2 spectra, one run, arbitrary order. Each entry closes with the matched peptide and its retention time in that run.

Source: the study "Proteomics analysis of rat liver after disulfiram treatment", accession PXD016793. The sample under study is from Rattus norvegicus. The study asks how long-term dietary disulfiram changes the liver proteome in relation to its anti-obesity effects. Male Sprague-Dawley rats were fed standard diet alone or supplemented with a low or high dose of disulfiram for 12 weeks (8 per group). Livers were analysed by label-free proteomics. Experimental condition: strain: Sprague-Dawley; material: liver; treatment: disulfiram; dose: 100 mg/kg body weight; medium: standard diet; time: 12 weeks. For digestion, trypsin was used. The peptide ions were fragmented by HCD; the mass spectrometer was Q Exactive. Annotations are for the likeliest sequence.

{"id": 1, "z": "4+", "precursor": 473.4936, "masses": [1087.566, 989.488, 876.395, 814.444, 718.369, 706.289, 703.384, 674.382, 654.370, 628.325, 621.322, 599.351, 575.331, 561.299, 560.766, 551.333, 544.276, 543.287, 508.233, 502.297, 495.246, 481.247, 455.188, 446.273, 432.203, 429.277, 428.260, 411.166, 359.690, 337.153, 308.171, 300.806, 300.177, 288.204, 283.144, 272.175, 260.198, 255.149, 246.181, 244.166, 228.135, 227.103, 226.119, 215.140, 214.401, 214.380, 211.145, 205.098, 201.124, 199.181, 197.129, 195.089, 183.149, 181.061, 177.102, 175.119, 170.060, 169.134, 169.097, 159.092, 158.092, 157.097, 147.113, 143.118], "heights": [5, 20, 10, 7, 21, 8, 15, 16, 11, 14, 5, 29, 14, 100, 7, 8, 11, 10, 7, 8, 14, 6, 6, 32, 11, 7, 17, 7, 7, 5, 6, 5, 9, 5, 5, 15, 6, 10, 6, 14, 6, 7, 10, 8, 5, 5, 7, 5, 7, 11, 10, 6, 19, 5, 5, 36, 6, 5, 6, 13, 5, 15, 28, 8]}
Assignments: 175.119 y1+ +R | 288.204 y2+ +L | 446.273 y4+ +GT | 561.299 y5+ +N(deam) | 674.382 y6+ +L | 876.395 b7+ | 989.488 b8+ +L | 495.246 b8++ | 560.766 b9++ +M | 158.092 y1-NH3+ | 428.260 y4-H2O+ | 543.287 y5-H2O+ | 544.276 y5-NH3+
Call: FKHENYGLMPLN(deam)GTLR
P(correct): 99%
Also possible: -
Recorded at 90.3 min

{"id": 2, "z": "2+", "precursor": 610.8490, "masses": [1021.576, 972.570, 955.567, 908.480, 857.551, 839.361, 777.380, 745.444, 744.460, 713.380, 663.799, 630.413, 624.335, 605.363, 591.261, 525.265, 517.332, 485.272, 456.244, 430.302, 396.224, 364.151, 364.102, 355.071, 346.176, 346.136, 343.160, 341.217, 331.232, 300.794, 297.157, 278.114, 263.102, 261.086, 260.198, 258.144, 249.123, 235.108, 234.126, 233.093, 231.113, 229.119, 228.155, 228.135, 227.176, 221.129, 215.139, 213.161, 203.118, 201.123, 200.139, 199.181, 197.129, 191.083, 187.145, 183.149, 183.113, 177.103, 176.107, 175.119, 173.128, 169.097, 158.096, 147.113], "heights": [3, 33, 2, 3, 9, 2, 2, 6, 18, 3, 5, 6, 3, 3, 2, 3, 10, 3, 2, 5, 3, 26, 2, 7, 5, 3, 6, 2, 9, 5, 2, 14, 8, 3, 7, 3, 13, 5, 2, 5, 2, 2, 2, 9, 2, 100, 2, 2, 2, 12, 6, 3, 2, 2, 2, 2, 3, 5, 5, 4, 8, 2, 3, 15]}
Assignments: 147.113 y1+ +K | 260.198 y2+ +L | 331.232 y3+ +A | 430.302 y4+ +V | 517.332 y5+ +S | 630.413 y6+ +L | 744.460 y7+ +N | 857.551 y8+ +I | 972.570 y9+ +D | 249.123 b2+ +TF | 364.151 b3+ +D | 231.113 b2-H2O+ | 346.136 b3-H2O+ | 221.129 a2+ | 173.128 int(LS-CO) | 183.113 int(LS-H2O) | 200.139 int(IN-CO) | 201.123 int(LS) | 228.135 int(IN) | 229.119 int(DI) | 235.108 int(FD-CO) | 258.144 int(SVA) | 263.102 int(FD) | 341.217 int(INL) | 343.160 int(DIN) | 456.244 int(DINL)
Call: TFDINLSVALK
P(correct): 99%
Also possible: -
Recorded at 125.5 min